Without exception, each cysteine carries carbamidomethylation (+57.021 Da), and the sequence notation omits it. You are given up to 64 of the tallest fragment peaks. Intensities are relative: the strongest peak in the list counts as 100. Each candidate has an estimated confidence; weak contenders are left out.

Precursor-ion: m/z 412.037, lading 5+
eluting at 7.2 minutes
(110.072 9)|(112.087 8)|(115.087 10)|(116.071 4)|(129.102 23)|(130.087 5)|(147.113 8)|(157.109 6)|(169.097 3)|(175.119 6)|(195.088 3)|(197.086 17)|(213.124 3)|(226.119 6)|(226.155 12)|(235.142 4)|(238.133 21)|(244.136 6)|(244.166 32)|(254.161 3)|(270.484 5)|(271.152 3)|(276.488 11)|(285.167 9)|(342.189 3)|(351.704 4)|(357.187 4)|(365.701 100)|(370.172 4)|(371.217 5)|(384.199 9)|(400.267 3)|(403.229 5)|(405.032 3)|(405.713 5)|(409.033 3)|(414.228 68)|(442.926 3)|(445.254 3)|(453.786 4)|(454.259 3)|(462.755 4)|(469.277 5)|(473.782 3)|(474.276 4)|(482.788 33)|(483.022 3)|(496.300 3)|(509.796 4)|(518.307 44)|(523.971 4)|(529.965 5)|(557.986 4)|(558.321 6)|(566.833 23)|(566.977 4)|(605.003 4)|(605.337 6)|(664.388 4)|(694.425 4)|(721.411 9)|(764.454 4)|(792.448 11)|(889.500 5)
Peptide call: RQTTSRPPPAGGRPKPQPK (prob. 0.99)
Modified residues: none
Matched intensity: 72%
Bond coverage: 11 of 18
Protein: Unconventional myosin-Ie (MYO1E, Q12965)
Neutral mass: 2055.149 Da
Order taken from the database: R1-Q2, S5-R6, G11-R13, P14-K15, P16-Q17
Labelled peaks:
m/z 112.087: imm. R-NH3
m/z 129.102: y(1)-H2O
m/z 130.087: y(1)-NH3
m/z 147.113: y(1)
m/z 169.097: internal PA
m/z 226.119: internal PQ
m/z 226.155: y(2)-H2O
m/z 235.142: y(4)++
m/z 244.136: b(4)++
m/z 244.166: y(2)
m/z 254.161: internal RP
m/z 271.152: internal GGR
m/z 276.488: b(7)+++
m/z 285.167: b(2)
m/z 342.189: internal AGGR
m/z 357.187: b(6)-NH3++
m/z 365.701: b(6)++
m/z 405.713: b(7)-NH3++
m/z 414.228: b(7)++
m/z 442.926: y(13)+++
m/z 462.755: b(8)++
m/z 469.277: y(4)
m/z 474.276: y(9)-NH3++
m/z 482.788: y(9)++
m/z 509.796: y(10)-NH3++
m/z 518.307: y(10)++
m/z 523.971: y(15)+++
m/z 529.965: b(15)+++
m/z 558.321: y(11)-NH3++
m/z 566.833: y(11)++
m/z 605.003: b(17)+++
m/z 605.337: b(17)+++ iso1
m/z 694.425: y(6)

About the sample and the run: Sample source (organism): Homo sapiens. Sample details: strain: HEK293; material: cells; fraction: 04. The protein sample was treated with trypsin for digestion. Peptides were fragmented with HCD.